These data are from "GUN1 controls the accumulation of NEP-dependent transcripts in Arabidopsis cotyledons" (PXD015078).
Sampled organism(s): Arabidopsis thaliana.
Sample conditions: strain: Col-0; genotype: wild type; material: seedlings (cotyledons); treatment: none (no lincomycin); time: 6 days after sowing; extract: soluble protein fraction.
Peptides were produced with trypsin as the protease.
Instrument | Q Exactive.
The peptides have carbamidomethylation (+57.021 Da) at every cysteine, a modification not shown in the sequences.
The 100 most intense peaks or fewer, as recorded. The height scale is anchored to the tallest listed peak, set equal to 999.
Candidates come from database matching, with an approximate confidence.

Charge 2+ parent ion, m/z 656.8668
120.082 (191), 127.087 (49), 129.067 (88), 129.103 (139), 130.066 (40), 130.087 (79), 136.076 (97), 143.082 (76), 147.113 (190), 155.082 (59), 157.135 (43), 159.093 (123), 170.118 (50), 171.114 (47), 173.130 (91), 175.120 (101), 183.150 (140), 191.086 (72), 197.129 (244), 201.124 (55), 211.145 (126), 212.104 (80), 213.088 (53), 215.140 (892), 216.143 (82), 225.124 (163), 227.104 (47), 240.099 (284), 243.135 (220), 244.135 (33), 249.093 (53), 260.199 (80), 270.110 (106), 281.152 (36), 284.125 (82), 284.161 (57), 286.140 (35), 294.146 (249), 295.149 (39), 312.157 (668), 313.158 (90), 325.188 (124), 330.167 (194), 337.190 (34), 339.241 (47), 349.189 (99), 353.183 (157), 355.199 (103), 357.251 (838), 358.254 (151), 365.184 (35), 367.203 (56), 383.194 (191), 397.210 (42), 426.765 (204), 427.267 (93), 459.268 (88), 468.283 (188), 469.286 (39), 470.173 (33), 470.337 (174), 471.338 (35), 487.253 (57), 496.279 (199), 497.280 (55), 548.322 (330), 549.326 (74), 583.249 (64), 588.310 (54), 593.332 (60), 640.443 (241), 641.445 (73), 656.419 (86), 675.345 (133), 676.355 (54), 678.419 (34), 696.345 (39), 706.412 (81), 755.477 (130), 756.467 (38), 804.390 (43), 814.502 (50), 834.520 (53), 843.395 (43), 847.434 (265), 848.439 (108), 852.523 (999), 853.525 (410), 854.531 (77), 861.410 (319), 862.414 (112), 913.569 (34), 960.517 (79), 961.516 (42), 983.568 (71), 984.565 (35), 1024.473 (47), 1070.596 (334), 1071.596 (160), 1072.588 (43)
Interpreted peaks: 147.113 = y1+ +K, 260.199 = y2+ +L, 357.251 = y3+ +P, 470.337 = y4+ +L, 640.443 = y6+ +GL, 755.477 = y7+ +N(deam), 852.523 = y8+ +P, 426.765 = y8++, 983.568 = y9+ +M, 1070.596 = y10+ +S, 243.135 = b2+ +EI, 330.167 = b3+ +S, 843.395 = b8+, 129.103 = y1-H2O+, 130.087 = y1-NH3+, 339.241 = y3-H2O+, 225.124 = b2-H2O+, 312.157 = b3-H2O+, 215.140 = a2+, 171.114 = internal-GL, 173.130 = internal-IS-CO, 183.150 = internal-LP-CO, 201.124 = internal-IS, 211.145 = internal-LP, 213.088 = internal-PN(deam), 270.110 = internal-PN(deam)G, 286.140 = internal-N(deam)GL, 383.194 = internal-PN(deam)GL, 496.279 = internal-PN(deam)GLL, 593.332 = internal-PN(deam)GLLP, 216.143 = a2+ isotope, 313.158 = b3-H2O+ isotope, 358.254 = y3+ isotope, 427.267 = y8++ isotope, 471.338 = y4+ isotope, 497.280 = internal-PN(deam)GLL isotope, 641.445 = y6+ isotope, 853.525 = y8+ isotope, 854.531 = y8+ 2nd isotope, 984.565 = y9+ isotope, 1071.596 = y10+ isotope
Peptide: EISMPN(deam)GLLPLK
Match probability: 99%
Theoretical neutral mass: 1311.7108 Da; Error: +6.3 ppm; Cleavages seen: 9 of 11; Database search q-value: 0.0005; Precursor neutral mass: 1311.719 Da